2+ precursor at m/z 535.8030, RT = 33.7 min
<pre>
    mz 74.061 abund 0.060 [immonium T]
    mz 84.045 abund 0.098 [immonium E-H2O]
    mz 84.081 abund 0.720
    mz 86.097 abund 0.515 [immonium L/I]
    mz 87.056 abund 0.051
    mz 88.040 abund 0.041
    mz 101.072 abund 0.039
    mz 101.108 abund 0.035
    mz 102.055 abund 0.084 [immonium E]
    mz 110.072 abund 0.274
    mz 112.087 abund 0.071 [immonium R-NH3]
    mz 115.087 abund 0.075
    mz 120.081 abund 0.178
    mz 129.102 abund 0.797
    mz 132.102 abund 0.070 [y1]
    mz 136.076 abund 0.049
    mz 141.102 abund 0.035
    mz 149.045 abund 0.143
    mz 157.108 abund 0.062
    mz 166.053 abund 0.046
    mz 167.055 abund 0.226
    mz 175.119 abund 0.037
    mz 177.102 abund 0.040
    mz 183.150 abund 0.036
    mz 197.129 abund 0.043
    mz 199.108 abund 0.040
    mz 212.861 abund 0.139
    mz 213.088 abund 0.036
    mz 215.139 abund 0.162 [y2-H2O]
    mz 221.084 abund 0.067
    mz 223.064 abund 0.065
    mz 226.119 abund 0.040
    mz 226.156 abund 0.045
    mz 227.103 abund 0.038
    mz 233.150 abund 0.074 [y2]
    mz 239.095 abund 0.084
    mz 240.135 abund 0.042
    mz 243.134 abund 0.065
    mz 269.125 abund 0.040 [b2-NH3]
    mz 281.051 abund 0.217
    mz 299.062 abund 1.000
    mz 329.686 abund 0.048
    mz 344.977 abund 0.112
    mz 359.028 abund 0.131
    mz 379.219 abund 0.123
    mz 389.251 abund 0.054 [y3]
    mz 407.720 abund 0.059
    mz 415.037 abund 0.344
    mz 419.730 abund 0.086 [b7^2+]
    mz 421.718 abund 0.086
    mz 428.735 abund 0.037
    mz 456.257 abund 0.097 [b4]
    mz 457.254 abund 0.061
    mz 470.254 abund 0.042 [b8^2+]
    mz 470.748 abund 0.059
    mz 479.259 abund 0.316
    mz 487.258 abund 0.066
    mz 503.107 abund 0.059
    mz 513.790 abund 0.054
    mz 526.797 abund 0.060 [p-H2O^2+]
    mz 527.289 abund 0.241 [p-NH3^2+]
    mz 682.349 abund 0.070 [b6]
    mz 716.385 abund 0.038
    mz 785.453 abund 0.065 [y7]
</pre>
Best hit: REVAPERTL, confident, 99%
Molecular formula: C45H79N15O15; Calculated mass: 1069.5880 Da; From protein: Ras-associating and dilute domain-containing protein (RADIL, Q96JH8); Protein positions: 861-869; Taxon: Homo sapiens; Measured neutral mass: 1069.591 Da

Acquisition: Source species: Homo sapiens. The sample: strain: HAP1; material: cultured cells; extract: HLA class I immunopeptides (W6/32 immunoprecipitation). There was no protease digestion in this experiment. Spectra from Q Exactive HF, fragmentation method HCD.